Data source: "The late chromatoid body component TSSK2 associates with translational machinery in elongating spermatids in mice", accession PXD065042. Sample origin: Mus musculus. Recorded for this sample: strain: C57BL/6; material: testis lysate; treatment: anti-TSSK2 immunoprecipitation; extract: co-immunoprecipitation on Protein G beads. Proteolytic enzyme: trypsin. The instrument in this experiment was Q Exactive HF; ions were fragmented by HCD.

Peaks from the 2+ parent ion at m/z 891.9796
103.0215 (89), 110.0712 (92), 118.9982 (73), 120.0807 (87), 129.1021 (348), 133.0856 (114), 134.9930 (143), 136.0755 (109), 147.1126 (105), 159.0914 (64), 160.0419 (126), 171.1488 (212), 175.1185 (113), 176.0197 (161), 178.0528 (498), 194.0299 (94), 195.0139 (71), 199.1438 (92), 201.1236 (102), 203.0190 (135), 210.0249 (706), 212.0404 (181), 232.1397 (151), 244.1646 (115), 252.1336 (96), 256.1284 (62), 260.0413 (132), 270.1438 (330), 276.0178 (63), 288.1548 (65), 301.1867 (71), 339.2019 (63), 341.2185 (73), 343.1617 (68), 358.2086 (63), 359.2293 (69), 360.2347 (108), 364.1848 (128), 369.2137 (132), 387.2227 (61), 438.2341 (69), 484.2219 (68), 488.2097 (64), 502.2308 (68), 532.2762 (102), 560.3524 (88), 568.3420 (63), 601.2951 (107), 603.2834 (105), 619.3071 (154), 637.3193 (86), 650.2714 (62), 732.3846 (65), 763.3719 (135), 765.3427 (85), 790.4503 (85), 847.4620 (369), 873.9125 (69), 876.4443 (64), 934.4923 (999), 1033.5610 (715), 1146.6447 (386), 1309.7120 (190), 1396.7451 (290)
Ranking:
#1 LSSVSYLVSGTESIKGR 0.99
Modifications: none
Elemental formula: C77H131N21O27
Theoretical neutral mass: 1781.9523 Da
Cleavages seen: 12 of 16
Protein's organism: Mus musculus
Peak labels:
934.4923	y9
1033.5610	y10
1146.6447	y11
847.4620	y8
270.1438	b3-H2O
1396.7451	y13
1309.7120	y12
619.3071	b6-H2O
232.1397	y2
369.2137	b4-H2O
364.1848	int(SYL)
175.1185	y1
136.0755	Y immonium
360.2347	y3
201.1236	b2
560.3524	y5
637.3193	b6
359.2293	a4
732.3846	b7-H2O
288.1548	b3
387.2227	b4